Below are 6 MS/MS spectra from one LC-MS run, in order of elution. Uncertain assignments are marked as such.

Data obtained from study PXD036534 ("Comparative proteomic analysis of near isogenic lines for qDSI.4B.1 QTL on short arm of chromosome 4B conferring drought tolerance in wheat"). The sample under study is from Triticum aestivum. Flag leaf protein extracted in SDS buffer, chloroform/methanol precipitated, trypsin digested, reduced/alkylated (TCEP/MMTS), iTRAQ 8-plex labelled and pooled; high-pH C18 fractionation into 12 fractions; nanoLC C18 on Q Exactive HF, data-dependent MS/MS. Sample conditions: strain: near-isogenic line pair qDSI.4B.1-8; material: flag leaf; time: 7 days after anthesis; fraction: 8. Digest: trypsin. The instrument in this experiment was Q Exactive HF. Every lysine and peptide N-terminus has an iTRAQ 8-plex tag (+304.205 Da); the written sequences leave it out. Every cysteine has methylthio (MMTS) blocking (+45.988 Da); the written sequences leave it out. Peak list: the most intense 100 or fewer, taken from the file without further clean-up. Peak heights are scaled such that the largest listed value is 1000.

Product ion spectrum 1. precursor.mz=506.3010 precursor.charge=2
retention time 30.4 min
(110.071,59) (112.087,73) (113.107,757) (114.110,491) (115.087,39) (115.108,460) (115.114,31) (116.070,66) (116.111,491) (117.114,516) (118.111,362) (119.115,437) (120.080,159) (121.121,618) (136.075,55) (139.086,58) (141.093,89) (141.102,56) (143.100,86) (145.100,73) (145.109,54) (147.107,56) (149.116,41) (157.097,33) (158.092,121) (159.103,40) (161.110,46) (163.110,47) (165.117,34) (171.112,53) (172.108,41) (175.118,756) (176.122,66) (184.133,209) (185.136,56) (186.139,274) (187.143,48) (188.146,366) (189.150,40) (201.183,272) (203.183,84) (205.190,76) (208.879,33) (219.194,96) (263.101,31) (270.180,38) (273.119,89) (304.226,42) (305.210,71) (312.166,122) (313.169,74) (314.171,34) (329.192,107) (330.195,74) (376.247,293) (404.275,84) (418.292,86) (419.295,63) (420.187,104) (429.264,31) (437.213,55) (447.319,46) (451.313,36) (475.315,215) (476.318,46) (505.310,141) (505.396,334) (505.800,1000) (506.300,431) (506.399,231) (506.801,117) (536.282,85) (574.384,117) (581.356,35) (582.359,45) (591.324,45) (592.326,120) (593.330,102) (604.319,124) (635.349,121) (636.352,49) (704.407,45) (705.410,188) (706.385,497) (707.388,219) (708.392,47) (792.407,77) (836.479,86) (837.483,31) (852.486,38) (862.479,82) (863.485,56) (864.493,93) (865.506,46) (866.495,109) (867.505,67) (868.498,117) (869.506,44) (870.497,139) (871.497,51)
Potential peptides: unknown

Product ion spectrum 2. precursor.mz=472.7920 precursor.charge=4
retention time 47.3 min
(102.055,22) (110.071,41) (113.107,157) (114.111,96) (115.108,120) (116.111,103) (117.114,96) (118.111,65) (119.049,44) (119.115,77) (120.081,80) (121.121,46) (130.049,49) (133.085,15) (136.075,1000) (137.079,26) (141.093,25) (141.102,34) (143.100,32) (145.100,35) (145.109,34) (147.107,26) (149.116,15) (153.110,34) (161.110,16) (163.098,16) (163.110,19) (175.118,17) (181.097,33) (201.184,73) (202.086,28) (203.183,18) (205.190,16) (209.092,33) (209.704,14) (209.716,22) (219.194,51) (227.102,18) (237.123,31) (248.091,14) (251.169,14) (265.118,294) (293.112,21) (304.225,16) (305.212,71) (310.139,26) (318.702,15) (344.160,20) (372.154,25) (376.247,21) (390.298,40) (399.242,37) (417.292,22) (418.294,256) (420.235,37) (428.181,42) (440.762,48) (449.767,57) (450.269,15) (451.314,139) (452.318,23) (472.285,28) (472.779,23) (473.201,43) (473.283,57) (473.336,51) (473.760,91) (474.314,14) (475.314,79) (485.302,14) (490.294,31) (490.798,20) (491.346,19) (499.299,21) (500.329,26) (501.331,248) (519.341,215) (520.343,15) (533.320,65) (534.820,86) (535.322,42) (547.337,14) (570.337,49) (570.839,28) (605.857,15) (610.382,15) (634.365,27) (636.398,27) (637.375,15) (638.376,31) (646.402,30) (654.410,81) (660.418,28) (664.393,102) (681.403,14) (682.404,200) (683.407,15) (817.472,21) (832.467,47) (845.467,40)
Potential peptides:
1) ELLHTVAAAGAVK (prob. 98%)
Matched peaks: 102.055 Imm-E, 110.071 Imm-H, 113.107 reporter, 114.111 reporter, 115.108 reporter, 116.111 reporter, 117.114 reporter, 118.111 reporter, 119.115 reporter, 121.121 reporter, 305.212 whole tag, 399.242 b4^2, 440.762 b5-H2O^2, 449.767 b5^2, 450.269 b5^2 iso1, 451.314 y1, 452.318 y1 iso1, 490.294 b6-H2O^2, 490.798 b6-H2O^2 iso1, 499.299 b6^2, 519.341 a2, 520.343 a2 iso1, 534.820 b7^2, 535.322 b7^2 iso1, 547.337 b2, 570.337 b8^2, 570.839 b8^2 iso1, 605.857 b9^2, 634.365 b10^2, 660.418 b3

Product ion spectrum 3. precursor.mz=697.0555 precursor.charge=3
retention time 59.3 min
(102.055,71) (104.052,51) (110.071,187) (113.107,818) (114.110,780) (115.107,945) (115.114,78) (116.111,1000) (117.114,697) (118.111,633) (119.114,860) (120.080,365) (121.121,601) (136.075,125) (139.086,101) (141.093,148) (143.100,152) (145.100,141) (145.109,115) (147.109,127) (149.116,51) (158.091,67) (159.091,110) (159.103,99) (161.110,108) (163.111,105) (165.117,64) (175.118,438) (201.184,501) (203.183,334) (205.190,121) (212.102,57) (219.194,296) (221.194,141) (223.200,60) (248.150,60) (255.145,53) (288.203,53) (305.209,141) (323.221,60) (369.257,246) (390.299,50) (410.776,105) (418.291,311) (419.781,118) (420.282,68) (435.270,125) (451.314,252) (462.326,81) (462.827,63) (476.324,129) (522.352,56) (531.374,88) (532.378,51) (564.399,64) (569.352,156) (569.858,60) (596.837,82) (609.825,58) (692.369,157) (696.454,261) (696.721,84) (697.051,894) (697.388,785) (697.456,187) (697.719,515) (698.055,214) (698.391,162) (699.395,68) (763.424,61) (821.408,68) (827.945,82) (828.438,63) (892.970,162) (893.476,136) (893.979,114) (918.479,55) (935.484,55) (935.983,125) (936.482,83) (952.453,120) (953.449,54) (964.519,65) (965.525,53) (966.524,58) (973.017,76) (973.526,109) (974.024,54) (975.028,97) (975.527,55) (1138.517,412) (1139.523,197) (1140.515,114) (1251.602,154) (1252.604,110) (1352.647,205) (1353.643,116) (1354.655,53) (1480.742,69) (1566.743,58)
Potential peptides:
1) KTIGEMEQEFLR (prob. 99%)
Matched peaks: 102.055 Imm-E, 104.052 Imm-M, 113.107 reporter, 114.110 reporter, 115.107 reporter, 115.114 reporter, 116.111 reporter, 117.114 reporter, 118.111 reporter, 119.114 reporter, 121.121 reporter, 158.091 y1-NH3, 175.118 y1, 288.203 y2, 305.209 whole tag, 369.257 b1^2, 410.776 b2-H2O^2, 419.781 b2^2, 420.282 b2^2 iso1, 435.270 y3, 476.324 b3^2, 569.352 b5^2, 569.858 b5^2 iso1, 692.369 y5, 697.051 precursor^3, 697.388 precursor^3 iso1, 697.719 precursor^3 iso2, 698.055 precursor^3 iso3, 763.424 b8^2, 821.408 y6, 827.945 b9^2, 892.970 b10-NH3^2, 893.476 b10-NH3^2 iso1, 893.979 b10-NH3^2 iso2, 952.453 y7, 953.449 y7 iso1, 1138.517 y9, 1139.523 y9 iso1, 1251.602 y10, 1252.604 y10 iso1, 1352.647 y11, 1353.643 y11 iso1, 1354.655 y11 iso2

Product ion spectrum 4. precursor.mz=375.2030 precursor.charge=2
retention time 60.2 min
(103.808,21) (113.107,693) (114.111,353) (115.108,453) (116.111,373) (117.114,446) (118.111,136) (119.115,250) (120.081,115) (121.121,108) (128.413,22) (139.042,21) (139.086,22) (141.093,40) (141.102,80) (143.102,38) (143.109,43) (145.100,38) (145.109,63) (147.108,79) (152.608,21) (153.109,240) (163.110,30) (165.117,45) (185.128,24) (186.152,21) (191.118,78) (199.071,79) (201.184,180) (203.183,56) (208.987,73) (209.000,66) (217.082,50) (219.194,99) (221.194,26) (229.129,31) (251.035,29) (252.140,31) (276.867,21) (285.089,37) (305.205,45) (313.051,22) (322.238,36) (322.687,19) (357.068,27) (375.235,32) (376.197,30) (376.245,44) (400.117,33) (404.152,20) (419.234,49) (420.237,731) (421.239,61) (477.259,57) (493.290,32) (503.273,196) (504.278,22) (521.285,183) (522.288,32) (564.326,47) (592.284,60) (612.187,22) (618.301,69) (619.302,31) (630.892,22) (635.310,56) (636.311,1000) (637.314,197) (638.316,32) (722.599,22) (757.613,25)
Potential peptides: unidentified

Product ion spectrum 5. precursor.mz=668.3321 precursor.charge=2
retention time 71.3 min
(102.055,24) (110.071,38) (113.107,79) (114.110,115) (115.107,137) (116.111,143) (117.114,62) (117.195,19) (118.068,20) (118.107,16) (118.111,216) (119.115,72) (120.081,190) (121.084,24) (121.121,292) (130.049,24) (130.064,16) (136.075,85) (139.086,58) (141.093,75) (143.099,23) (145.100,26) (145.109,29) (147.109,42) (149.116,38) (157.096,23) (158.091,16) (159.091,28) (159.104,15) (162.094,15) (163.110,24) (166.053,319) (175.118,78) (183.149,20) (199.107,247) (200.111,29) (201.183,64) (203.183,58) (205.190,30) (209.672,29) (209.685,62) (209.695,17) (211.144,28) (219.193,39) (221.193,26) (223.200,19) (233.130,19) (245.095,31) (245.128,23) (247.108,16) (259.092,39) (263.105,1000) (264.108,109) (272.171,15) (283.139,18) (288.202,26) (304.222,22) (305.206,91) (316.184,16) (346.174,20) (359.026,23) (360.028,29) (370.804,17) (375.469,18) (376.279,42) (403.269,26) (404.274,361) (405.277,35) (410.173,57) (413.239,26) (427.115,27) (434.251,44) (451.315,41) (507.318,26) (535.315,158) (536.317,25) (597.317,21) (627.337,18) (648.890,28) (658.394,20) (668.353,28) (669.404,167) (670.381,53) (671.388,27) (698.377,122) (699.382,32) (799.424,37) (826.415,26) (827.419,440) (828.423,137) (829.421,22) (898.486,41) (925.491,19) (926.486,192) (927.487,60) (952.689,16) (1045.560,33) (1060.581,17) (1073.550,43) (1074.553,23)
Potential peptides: no reliable match

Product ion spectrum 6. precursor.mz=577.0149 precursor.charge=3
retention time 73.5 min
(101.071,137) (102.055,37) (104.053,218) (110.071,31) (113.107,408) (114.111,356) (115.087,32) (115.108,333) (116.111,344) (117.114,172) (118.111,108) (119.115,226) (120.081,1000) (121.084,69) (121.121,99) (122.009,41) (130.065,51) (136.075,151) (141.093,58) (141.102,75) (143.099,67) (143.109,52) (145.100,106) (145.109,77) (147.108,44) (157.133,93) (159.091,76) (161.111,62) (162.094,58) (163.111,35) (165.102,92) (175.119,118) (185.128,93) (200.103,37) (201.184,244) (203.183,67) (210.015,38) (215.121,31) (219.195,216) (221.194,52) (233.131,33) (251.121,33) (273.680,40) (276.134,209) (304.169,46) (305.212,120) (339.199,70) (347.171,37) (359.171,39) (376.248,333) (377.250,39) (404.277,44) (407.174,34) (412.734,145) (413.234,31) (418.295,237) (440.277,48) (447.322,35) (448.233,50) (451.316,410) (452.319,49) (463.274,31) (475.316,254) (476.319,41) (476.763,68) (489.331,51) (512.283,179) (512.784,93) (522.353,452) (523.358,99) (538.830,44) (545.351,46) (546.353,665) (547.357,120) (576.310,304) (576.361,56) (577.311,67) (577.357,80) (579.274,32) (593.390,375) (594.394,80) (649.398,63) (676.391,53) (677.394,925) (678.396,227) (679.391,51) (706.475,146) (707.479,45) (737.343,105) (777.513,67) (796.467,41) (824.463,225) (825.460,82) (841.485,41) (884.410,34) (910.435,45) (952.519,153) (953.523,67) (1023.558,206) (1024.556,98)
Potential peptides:
1) AVAMFQALAAK (prob. 99%)
Matched peaks: 101.071 Imm-Q, 104.053 Imm-M, 113.107 reporter, 114.111 reporter, 115.108 reporter, 116.111 reporter, 117.114 reporter, 118.111 reporter, 119.115 reporter, 121.121 reporter, 157.133 internal AL-CO, 185.128 internal AL, 200.103 internal QA, 276.134 internal FQ, 305.212 whole tag, 347.171 internal FQA, 376.248 b1, 377.250 b1 iso1, 407.174 internal MFQ, 447.322 a2, 451.316 y1, 452.319 y1 iso1, 475.316 b2, 476.319 b2 iso1, 522.353 y2, 523.358 y2 iso1, 546.353 b3, 547.357 b3 iso1, 593.390 y3, 594.394 y3 iso1, 649.398 a4, 677.394 b4, 678.396 b4 iso1, 706.475 y4, 707.479 y4 iso1, 777.513 y5, 796.467 a5, 824.463 b5, 825.460 b5 iso1, 952.519 b6, 953.523 b6 iso1, 1023.558 b7, 1024.556 b7 iso1
Likely interfering peptide: LPFNAFGTMAMAR, charge 3, m/z 577.64; its peaks: 175.119 y1, 448.233 y4, 579.274 y5, 737.343 y7, 884.410 y8